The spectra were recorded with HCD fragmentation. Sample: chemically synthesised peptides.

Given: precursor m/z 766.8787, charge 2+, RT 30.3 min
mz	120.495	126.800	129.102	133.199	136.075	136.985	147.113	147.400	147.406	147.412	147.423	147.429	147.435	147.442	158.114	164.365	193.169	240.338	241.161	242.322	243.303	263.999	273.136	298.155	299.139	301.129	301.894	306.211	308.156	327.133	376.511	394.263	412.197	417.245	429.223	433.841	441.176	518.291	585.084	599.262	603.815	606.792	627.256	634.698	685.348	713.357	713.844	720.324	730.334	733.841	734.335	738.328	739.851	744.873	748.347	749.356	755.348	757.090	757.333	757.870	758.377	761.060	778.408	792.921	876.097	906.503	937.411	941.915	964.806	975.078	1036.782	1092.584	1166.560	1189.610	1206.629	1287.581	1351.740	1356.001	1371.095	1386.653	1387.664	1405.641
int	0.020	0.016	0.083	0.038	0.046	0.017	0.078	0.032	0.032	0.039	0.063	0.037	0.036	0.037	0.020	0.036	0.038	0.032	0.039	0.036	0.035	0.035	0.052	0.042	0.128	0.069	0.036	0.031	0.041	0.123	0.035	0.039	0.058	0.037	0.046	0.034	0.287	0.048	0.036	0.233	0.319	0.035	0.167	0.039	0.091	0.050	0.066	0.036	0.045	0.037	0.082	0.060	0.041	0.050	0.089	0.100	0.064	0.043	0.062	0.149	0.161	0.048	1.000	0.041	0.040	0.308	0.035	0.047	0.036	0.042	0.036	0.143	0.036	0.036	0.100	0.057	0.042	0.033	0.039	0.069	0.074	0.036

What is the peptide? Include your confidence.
{"YYNWKPYTGGGVK": "99%"}

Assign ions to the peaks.
129.102 [y1-H2O+]; 136.075 [imm(Y)]; 147.113 [y1+]; 273.136 [NW-CO internal]; 299.139 [a2+]; 301.129 [NW internal]; 327.133 [b2+]; 417.245 [y5+]; 429.223 [NWK internal]; 441.176 [b3+]; 518.291 [y6+]; 599.262 [a4+]; 603.815 [y11++]; 627.256 [b4+]; 685.348 [y12++]; 738.328 [b5-NH3+]; 755.348 [b5+]; 757.870 [precursor-H2O++]; 758.377 [precursor-H2O++ iso1]; 778.408 [y8+]; 906.503 [y9+]; 1092.584 [y10+]; 1189.610 [y11-NH3+]; 1206.629 [y11+]; 1287.581 [b11+]; 1386.653 [b12+]; 1387.664 [b12+ iso1]

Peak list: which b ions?
b2, b3, b4, b5, b11 and b12.

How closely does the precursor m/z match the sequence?
The m/z should be 766.8803 in theory, so the error is -2.0 ppm.

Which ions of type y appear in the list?
y1, y5, y6, y8, y9, y10, y11 and y12.

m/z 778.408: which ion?
You are looking at y8+ at m/z 778.408, which corresponds to the last 8 residues (PYTGGGVK), charge 1+.